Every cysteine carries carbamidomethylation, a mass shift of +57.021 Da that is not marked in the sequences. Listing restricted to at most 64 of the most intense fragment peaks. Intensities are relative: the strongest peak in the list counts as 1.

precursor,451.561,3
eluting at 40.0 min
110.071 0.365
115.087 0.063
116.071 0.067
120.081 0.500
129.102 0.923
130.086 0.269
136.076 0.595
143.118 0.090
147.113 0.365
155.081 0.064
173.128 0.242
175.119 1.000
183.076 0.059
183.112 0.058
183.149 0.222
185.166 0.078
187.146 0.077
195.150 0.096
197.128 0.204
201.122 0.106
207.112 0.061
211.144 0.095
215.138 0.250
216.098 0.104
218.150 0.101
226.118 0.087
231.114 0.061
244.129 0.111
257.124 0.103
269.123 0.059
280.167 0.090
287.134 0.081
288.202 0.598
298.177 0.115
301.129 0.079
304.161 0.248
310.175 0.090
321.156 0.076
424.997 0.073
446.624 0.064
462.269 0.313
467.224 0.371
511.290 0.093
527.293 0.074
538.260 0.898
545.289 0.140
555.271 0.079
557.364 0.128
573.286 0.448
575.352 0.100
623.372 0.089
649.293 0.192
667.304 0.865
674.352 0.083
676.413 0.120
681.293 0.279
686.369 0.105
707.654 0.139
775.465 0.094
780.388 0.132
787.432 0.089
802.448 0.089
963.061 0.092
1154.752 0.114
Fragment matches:
175.119	y1
538.260	y4
667.304	y5
136.076	imm. Y
573.286	b5
467.224	y3
304.161	y2
649.293	y5-H2O
545.289	a5
780.388	y6
244.129	b2
686.369	b6
226.118	b2-H2O
287.134	y2-NH3
555.271	y9++
Candidates:
1. KDESILEAYER - 99%
Mods: none
Elemental formula: C58H93N15O22
Calculated monoisotopic mass: 1351.6620 Da
Matched intensity: 41%
Bonds covered: 7 of 10
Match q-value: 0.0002
From protein: dihydropyrimidinase (LOC102654653, A0A7M7GTS1)
Location: 114-124
Species: Apis mellifera
Neutral mass: 1351.661 Da

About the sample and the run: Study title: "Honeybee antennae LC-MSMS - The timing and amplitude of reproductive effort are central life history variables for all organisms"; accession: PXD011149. The sample is from Apis mellifera. Protein cleavage by trypsin. Analysis was carried out on Q Exactive.